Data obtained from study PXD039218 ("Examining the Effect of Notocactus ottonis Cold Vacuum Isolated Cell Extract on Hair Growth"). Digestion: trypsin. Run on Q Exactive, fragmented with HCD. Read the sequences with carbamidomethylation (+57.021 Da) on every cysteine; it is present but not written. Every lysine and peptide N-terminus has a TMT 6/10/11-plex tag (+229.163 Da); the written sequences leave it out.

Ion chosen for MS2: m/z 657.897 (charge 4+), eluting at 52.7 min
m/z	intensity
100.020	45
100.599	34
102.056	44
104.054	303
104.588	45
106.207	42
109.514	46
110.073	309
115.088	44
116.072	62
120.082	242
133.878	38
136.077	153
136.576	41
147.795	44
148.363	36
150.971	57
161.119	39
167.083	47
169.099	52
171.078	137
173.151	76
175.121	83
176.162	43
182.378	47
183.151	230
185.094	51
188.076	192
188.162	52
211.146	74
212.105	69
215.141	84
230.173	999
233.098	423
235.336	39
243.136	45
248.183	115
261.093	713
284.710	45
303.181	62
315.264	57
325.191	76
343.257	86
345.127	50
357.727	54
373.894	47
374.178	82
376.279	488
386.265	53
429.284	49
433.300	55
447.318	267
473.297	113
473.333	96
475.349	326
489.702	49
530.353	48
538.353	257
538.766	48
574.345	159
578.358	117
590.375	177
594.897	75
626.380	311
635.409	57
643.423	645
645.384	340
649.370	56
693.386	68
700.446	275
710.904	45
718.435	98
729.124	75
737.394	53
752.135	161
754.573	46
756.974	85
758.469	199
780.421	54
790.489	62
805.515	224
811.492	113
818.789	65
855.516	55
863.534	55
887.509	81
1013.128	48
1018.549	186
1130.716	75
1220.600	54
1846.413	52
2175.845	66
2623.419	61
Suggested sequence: LNLASRLPNYFVRPDLGPK
Confidence: 0.90
PTMs: only the fixed ones; Intensity explained: 21%; Bond coverage: 7 of 18; Source protein: Lysine-specific demethylase 3A (Kdm3a, Q6PCM1); Position in protein: 1083-1101; Precursor neutral mass: 2627.559 Da; Order not fixed by the main ion series: N2-N9, Y10-R13, D15-L16
Matched peaks:
230.173: intact tag
376.279: y1
120.082: imm. F
758.469: y5
136.077: imm. Y
473.333: y2
343.257: b1
887.509: b13²⁺
315.264: a1
855.516: y6
530.353: y3
710.904: y10²⁺